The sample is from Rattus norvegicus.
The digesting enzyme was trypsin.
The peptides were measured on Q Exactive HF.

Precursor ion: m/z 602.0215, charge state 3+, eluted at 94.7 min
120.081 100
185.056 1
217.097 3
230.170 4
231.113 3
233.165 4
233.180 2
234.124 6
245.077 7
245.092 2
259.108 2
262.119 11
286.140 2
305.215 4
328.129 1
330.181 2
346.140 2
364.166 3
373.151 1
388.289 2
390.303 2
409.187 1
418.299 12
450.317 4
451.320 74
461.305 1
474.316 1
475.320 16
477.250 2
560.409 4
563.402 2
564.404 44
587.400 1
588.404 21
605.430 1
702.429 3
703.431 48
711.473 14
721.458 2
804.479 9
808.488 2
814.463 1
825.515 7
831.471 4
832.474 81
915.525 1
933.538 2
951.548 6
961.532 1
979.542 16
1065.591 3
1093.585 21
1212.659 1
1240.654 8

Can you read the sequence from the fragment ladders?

The precursor at m/z 602.0215 with charge 3+ has a neutral mass of 1803.043 Da.

y ladder, read from the C-terminal end, beginning with water plus a proton (19.018):
y1 451.320: +432.302 = K(+304.21)
y2 564.404: +113.084 = L/I
y3 711.473: +147.069 = F
y4 825.515: +114.042 = N
Going from the last y ion to the whole peptide (MH+): 978.53 = residues left unassigned

We read the b series from the N-terminus, starting from a proton (1.007):
b1 418.299: +417.292 = L/I with the terminal +304.21
b2 475.320: +57.021 = G
b3 588.404: +113.084 = L/I
b4 703.431: +115.027 = D
b5 832.474: +129.043 = E
b6 979.542: +147.068 = F
b7 1093.585: +114.043 = N
b8 1240.654: +147.069 = F
Step from the final b ion to the whole peptide (MH+ - H2O): 545.39 = possibly K(+304.21) + L/I (order not shown)

The matching peptide is (tmtpro)-LGLDEFNFIK(tmtpro); 1803.043 Da is its calculated mass. Note that the steps do not separate L from I.

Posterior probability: 0.99
Ion assignments:
120.081  F immonium
234.124  int(FN-28)
245.077  int(DE)
262.119  int(FN)
286.140  int(GLD)
305.215  tag ion
390.303  a1
409.187  int(FNF)
418.299  b1
451.320  y1
475.320  b2
560.409  a3
564.404  y2
588.404  b3
703.431  b4
711.473  y3
804.479  a5
808.488  y4-17
814.463  b5-18
825.515  y4
832.474  b5
951.548  a6
961.532  b6-18
979.542  b6
1065.591  a7
1093.585  b7
1212.659  a8
1240.654  b8